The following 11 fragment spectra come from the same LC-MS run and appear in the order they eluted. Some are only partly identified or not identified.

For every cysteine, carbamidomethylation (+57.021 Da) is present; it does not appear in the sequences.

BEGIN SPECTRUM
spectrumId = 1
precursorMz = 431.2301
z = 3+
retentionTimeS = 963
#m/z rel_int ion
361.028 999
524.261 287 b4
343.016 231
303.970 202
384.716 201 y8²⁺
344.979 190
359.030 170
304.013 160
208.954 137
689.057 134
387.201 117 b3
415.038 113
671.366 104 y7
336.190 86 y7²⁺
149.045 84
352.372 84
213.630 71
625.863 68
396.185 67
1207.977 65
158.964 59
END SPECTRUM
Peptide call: TERHPPVSPSGK
Conf.: 90%
Other candidates: nothing close

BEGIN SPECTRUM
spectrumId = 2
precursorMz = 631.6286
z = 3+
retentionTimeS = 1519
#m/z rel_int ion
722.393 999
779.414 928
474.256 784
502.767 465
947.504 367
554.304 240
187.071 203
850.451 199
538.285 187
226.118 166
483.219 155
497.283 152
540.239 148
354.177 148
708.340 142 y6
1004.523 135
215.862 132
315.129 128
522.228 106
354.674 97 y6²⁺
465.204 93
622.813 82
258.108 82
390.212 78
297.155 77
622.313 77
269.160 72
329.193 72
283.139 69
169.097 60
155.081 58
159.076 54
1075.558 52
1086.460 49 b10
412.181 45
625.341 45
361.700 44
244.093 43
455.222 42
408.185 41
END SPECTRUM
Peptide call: AEEEREGEVGVPDHSPR
Conf.: 60%
Other candidates: nothing close
Likely co-fragmented peptide: GEAGPAGPAGPAGPR [z=2] - b2 187.071, b3 258.108, b4 315.129, y3 329.193, b5 412.181, b6 483.219, y5 497.283, b7 540.239, y6 554.304, y7 625.341, y8 722.393, y9 779.414, y10 850.451, y11 947.504, y12 1004.523, y13 1075.558

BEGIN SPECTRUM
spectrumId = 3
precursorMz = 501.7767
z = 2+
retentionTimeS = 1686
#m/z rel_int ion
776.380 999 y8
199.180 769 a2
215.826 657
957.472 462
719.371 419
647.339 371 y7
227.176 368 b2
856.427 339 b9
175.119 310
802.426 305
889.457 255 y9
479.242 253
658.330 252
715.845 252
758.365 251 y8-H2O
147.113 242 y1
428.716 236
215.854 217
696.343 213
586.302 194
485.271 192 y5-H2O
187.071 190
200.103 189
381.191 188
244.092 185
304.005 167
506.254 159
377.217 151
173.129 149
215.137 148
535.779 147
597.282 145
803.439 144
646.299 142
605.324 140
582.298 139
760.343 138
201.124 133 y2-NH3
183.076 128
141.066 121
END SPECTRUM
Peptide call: ILEGSGVEAK
Conf.: 90%
Other candidates: nothing close

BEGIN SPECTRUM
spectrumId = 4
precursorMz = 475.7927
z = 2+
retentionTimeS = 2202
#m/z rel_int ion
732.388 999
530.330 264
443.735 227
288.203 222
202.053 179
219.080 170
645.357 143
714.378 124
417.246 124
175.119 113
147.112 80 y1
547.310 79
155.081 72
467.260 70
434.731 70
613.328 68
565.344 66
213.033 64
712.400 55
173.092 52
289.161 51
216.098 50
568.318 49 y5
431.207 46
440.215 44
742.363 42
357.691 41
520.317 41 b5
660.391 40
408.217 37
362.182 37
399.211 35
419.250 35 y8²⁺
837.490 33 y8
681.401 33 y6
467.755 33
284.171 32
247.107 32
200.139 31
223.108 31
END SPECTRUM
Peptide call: LGVLHVGQK
Conf.: 90%
Other candidates: nothing close
Likely co-fragmented peptide: AM[Oxidation]SDLELR [z=2] - y1 175.119, b2 219.080, y2 288.203, y3 417.246, y4 530.330, y5 645.357, y6 732.388

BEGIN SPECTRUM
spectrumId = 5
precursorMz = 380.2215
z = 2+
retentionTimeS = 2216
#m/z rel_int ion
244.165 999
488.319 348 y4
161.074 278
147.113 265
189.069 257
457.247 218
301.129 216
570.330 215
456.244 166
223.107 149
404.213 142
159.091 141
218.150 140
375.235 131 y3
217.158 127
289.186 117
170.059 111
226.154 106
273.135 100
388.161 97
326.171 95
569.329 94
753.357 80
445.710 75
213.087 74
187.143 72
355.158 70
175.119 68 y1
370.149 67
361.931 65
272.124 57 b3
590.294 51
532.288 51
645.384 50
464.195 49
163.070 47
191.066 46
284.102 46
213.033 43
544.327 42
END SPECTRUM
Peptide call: DGVLLSR
Conf.: 90%
Other candidates: nothing close
Likely co-fragmented peptide: SYHYWDAAK [z=3] - y1 147.113, y2 218.150, y3 289.186, b3 388.161, y4 404.213, y5 590.294, y6 753.357

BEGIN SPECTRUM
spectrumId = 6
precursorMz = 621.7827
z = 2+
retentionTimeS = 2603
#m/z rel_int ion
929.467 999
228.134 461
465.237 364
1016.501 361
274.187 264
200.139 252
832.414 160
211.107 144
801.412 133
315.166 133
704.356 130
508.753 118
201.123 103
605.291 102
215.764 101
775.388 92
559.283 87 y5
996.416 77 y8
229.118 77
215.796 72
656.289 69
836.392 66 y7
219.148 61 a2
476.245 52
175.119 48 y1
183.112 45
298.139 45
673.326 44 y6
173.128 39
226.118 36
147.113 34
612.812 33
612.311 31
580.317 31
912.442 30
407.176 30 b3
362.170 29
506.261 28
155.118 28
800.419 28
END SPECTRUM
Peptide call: VFCYNPATDR
Conf.: 90%
Other candidates: nothing close

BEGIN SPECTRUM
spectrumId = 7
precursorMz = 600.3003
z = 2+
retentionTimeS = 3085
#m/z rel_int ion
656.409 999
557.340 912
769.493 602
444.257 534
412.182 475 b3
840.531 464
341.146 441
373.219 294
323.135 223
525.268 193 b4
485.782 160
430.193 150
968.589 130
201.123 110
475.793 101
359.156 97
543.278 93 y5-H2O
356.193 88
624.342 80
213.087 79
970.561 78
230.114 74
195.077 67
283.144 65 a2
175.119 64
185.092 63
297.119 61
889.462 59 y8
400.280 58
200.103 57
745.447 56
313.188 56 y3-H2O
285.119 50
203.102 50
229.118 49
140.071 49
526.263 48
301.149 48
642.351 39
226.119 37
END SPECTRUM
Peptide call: YFTLNTESPK
Conf.: 90%
Other candidates: nothing close
Likely co-fragmented peptide: ETQALVLAPTR [z=2] - y1 175.119, b3 359.156, y3 373.219, b4 430.193, y4 444.257, y5 557.340, y6 656.409, y7 769.493, y8 840.531, y9 968.589

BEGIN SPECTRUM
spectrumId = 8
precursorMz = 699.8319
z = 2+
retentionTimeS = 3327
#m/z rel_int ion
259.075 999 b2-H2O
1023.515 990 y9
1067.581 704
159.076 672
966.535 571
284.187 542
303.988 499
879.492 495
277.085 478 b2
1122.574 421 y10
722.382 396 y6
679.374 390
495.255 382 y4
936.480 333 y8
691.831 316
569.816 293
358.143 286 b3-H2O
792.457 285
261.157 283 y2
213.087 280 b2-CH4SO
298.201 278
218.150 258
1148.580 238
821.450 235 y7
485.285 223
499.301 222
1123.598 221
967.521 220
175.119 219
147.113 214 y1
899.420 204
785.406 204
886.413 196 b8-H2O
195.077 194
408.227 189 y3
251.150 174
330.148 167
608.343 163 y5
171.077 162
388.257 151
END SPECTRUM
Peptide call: EM[Oxidation]VSDVNLSFNK
Conf.: 99%
Other candidates: nothing close

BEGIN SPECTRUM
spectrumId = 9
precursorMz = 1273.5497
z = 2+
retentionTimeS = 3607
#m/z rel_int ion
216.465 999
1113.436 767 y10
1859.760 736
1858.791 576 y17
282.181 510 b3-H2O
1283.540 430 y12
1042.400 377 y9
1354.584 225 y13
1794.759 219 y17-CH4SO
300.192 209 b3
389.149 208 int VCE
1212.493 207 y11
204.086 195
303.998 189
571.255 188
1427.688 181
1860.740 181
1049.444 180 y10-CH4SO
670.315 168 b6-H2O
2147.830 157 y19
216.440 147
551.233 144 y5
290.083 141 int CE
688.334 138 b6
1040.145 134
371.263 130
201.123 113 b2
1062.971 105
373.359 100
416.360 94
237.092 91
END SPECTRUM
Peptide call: VTVVCEPEDYAAVASEM[Oxidation]QDSDSK
Conf.: 90%
Other candidates: nothing close

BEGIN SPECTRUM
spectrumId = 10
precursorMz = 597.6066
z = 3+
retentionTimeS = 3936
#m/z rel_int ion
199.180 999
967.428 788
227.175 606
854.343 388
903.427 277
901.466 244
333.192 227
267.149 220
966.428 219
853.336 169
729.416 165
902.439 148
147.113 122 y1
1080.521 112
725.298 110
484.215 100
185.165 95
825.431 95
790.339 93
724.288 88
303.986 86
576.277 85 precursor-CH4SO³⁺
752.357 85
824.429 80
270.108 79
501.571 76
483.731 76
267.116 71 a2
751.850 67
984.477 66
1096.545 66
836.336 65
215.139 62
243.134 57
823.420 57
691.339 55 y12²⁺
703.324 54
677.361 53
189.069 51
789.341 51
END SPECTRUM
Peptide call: M[Oxidation]FDSSSYHGQDLLFK
Conf.: 60%
Other candidates: VCTEGREGGTWLDPVD (confidence 10%)

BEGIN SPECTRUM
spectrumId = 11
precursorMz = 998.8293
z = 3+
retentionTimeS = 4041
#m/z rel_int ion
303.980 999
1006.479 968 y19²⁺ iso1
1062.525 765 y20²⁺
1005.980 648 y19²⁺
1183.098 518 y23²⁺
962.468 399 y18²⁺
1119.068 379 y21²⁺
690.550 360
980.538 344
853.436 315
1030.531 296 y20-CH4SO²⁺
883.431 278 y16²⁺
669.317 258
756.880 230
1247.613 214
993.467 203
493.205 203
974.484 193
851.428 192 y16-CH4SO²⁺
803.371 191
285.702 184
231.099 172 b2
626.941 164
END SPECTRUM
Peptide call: ETLGTQGALISGTPETTFSGRPEPVSSM[Oxidation]K
Conf.: 90%
Other candidates: nothing close

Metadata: The sample was sourced from Bos taurus. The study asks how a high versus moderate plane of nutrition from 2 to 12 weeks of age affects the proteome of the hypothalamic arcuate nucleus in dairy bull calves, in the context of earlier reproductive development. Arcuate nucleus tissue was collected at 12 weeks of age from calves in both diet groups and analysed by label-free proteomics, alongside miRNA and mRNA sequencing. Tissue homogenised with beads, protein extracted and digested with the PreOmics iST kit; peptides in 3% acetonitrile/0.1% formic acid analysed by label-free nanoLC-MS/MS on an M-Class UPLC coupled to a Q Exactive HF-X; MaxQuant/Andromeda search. Cleavage enzyme: trypsin. Method used for fragmentation: HCD.